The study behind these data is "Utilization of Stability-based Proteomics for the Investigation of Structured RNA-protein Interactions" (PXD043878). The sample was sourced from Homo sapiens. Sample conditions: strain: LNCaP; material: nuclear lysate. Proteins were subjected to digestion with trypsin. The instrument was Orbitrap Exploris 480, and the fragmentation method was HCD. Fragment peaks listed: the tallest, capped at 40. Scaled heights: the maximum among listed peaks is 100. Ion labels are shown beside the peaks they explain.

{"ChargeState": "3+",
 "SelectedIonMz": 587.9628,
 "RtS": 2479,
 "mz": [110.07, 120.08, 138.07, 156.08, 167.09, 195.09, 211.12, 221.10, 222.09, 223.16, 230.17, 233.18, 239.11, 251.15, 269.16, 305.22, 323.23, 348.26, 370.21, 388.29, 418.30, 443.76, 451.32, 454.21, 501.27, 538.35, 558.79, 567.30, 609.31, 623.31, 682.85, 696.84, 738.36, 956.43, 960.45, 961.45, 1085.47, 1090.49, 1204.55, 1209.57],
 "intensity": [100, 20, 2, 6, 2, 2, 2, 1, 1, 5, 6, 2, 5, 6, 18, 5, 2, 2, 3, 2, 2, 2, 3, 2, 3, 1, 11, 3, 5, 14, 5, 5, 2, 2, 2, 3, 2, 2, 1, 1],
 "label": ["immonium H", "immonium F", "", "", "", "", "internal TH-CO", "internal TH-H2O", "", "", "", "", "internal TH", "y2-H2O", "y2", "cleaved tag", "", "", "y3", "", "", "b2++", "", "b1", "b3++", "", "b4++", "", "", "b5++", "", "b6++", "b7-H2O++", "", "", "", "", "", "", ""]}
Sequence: [+304.2071]-C[+45.9877]K[+304.2071]DDEFTHL (prob. 99%)
Modifications: a TMTpro tag on the N-terminus, methylthio (MMTS) blocking on C1 and a TMTpro tag on K2 | Chemical formula: C64[13C]14H122N14[15N]4O23S2 | Monoisotopic mass: 1760.8723 Da | Mass error: -3.2 ppm | Bonds covered: 7 of 8 | Source protein: Calreticulin (CALR, P27797) | Protein positions: 163-171 | Organism: Homo sapiens | Neutral mass: 1760.867 Da